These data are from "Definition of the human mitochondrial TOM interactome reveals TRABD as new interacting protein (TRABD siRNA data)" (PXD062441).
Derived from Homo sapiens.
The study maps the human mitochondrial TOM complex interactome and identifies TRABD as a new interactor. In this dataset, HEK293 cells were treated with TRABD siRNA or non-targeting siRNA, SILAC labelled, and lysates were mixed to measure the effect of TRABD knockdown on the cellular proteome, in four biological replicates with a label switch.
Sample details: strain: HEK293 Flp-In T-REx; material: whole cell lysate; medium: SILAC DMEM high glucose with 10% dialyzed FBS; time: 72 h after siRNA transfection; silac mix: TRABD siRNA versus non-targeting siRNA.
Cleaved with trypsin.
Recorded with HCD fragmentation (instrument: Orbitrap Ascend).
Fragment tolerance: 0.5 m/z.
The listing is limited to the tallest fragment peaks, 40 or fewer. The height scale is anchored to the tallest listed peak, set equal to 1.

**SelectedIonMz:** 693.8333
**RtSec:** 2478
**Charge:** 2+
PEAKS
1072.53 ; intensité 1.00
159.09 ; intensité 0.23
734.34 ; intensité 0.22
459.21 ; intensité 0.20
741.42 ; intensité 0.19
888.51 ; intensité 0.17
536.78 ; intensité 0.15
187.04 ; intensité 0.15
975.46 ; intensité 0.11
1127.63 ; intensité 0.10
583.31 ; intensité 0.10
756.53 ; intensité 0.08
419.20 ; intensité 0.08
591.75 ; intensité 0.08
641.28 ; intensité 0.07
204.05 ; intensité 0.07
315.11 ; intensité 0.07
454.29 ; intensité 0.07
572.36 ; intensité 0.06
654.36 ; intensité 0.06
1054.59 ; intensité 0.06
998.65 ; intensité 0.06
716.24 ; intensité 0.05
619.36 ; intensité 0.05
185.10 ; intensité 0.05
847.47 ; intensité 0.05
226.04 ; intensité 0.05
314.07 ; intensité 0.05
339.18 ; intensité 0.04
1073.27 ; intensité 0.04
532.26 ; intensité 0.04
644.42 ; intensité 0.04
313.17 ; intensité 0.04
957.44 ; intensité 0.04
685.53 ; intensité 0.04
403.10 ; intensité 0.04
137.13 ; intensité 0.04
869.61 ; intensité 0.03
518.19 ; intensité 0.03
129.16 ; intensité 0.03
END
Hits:
  DAQPSFSAEDIAK[Label:13C(6)15N(2)]: near certain
Modifications: a heavy SILAC label on K13 | Molecular formula: C53[13C]6H91N13[15N]2O23 | Calculated mass: 1385.6554 Da | Precursor mass error: -2.4 ppm | Explained intensity: 64% | Measured neutral mass: 1385.652 Da | Residues whose order the peaks leave open: D1-A2, A12-K13
Peak annotations: 1072.53 y10; 159.09 a2; 741.42 y7; 888.51 y8; 536.78 y10²⁺; 187.04 b2; 975.46 y9; 583.31 y5; 591.75 y11-H2O²⁺; 315.11 b3; 454.29 y4; 654.36 y6; 1054.59 y10-H2O; 716.24 b7-NH3; 226.04 y2; 339.18 y3; 957.44 y9-H2O; 137.13 y1-H2O